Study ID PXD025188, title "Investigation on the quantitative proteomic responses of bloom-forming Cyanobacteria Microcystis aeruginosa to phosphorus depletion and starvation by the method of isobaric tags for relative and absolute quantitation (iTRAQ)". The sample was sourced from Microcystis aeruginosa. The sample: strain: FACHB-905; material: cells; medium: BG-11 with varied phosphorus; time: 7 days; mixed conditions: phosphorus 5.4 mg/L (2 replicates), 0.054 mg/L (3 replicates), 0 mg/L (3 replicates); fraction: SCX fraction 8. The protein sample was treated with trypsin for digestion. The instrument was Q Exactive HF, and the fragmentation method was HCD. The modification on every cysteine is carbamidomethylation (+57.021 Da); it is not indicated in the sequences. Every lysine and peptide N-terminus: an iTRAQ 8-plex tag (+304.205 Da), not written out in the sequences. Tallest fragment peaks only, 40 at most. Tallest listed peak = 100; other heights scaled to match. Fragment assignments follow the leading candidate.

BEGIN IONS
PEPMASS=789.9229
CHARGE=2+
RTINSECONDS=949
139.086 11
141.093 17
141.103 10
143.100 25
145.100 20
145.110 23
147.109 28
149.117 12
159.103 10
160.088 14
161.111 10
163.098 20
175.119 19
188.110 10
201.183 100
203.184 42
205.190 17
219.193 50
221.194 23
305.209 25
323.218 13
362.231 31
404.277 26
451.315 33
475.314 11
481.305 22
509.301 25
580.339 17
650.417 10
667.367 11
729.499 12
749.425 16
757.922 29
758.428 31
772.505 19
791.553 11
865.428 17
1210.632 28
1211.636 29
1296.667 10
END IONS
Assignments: 451.315: y1 +K | 650.417: y3 +QA | 362.231: b1 +G | 509.301: b2 +F | 580.339: b3 +A | 667.367: b4 +S | 865.428: b6-CH4SO | 481.305: a2 | 757.922: p-CH4SO^2 | 305.209: cleaved tag | 758.428: p-CH4SO^2 M+1
Peptide call: GFASM[+15.9949]DQAK
Assignment confidence: 0.99
Molecular formula: C54[13C]14H111N17[15N]2O21S
Monoisotopic mass: 1577.8333 Da
Matched intensity: 28%
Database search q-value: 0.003
Protein match: Stress-induced bacterial acidophilic repeat motif family protein (MAE_44440, B0JTG3)
Observed mass: 1577.831 Da